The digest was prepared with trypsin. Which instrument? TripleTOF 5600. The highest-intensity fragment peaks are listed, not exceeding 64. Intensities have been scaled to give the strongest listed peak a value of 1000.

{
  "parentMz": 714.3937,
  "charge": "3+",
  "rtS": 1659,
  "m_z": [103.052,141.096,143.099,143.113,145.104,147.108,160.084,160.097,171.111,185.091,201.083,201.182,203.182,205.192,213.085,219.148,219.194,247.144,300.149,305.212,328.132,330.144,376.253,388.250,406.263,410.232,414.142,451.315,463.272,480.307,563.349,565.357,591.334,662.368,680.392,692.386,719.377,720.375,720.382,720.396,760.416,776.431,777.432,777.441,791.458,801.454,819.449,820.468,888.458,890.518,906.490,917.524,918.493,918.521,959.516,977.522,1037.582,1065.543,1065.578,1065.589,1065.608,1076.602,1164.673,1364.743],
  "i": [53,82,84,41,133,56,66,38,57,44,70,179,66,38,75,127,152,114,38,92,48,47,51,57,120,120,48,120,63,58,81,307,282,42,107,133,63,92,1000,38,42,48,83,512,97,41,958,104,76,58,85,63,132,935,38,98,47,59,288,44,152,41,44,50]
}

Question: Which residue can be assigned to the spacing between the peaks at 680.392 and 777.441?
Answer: The spacing comes out at 97.049. That corresponds to proline (P), residue mass 97.053.

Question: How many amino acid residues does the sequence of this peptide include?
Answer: 14 residues.

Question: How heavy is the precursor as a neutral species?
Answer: In daltons, 2140.159, from (m/z − 1.00728) × 3.

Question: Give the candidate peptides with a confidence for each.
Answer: (itraq8)-TGQEVVFVAEPDNK(itraq8)
Certainty: 99%

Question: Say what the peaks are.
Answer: 185.091 int PD-CO, 213.085 int PD, 219.148 int VF-CO, 247.144 int VF, 305.212 cleaved tag, 406.263 b1, 451.315 y1, 563.349 a3, 565.357 y2, 591.334 b3, 662.368 y3-H2O, 680.392 y3, 692.386 a4, 720.382 b4, 760.416 y4-NH3, 777.441 y4, 791.458 a5, 801.454 b5-H2O, 819.449 b5, 888.458 y5-H2O, 906.490 y5, 918.521 b6, 959.516 y6-H2O, 977.522 y6, 1065.589 b7, 1076.602 y7, 1164.673 b8, 1364.743 b10

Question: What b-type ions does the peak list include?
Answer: b1, b3, b4, b5, b6, b7, b8 and b10.

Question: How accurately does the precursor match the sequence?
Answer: The mass error is -1.5 ppm, as the calculated m/z is 714.3948.

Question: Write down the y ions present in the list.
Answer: y1, y2, y3, y4, y5, y6 and y7.